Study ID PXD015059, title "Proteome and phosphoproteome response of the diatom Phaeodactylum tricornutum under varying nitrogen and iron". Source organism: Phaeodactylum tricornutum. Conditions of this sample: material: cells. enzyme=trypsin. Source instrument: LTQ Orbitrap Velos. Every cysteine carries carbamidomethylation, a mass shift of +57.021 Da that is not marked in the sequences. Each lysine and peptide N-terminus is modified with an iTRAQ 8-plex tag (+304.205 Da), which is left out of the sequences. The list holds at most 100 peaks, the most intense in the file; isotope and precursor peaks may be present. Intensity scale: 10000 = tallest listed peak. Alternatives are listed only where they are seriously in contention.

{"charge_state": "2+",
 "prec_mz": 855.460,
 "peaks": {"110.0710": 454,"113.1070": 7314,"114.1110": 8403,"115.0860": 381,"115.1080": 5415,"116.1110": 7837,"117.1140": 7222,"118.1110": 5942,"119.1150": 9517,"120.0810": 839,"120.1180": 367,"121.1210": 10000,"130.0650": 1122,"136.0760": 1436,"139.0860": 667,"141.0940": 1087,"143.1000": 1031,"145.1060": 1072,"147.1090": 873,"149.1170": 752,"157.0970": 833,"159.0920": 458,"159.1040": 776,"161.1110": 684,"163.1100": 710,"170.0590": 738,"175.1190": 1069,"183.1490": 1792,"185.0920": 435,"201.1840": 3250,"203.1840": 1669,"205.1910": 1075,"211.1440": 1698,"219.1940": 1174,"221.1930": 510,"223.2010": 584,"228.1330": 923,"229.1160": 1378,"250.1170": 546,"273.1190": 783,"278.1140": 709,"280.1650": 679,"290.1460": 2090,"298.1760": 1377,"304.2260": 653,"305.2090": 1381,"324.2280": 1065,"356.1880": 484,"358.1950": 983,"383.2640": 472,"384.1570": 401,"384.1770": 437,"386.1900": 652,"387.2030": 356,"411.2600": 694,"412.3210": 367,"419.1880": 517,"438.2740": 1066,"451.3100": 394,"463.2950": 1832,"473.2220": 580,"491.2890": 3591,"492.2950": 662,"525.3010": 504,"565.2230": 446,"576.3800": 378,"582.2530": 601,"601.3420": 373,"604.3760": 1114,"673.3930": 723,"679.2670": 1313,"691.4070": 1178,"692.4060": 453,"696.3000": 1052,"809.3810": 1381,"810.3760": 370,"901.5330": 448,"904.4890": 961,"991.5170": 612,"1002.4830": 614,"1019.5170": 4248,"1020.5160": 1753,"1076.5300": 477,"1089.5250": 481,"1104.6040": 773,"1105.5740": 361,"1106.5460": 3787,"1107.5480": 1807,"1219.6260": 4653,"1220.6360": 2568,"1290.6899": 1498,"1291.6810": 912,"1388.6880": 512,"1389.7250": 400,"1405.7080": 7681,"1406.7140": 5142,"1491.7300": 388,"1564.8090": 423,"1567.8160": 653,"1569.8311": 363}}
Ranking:
1. WLSPILNYERD, 0.99
Modifications: only the fixed ones; Chemical formula: C72[13C]7H120N19[15N]O22; Monoisotopic mass: 1708.9091 Da; Matched intensity: 64%; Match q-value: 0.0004; Organism: Phaeodactylum tricornutum; Observed mass: 1708.905 Da; Residues the ladder does not order: P4-I5, R10-D11
Matched peaks: reporter = 113.1070 | reporter = 114.1110 | reporter = 115.1080 | reporter = 116.1110 | reporter = 117.1140 | reporter = 118.1110 | reporter = 119.1150 | reporter = 120.1180 | reporter = 121.1210 | imm. Y = 136.0760 | imm. W = 159.0920 | y2-NH3 = 273.1190 | internal LSP-H2O = 280.1650 | y2 = 290.1460 | internal LSP = 298.1760 | internal PIL = 324.2280 | internal LSPI = 411.2600 | y3 = 419.1880 | internal PILN = 438.2740 | a1 = 463.2950 | b1 = 491.2890 | b1 isotope = 492.2950 | y4-NH3 = 565.2230 | a2 = 576.3800 | y4 = 582.2530 | b2 = 604.3760 | b3-H2O = 673.3930 | y5-NH3 = 679.2670 | b3 = 691.4070 | b3 isotope = 692.4060 | y5 = 696.3000 | y6 = 809.3810 | y8-NH3 = 1002.4830 | y8 = 1019.5170 | y8 isotope = 1020.5160 | y9-NH3 = 1089.5250 | y9 = 1106.5460 | y9 isotope = 1107.5480 | y10 = 1219.6260 | y10 isotope = 1220.6360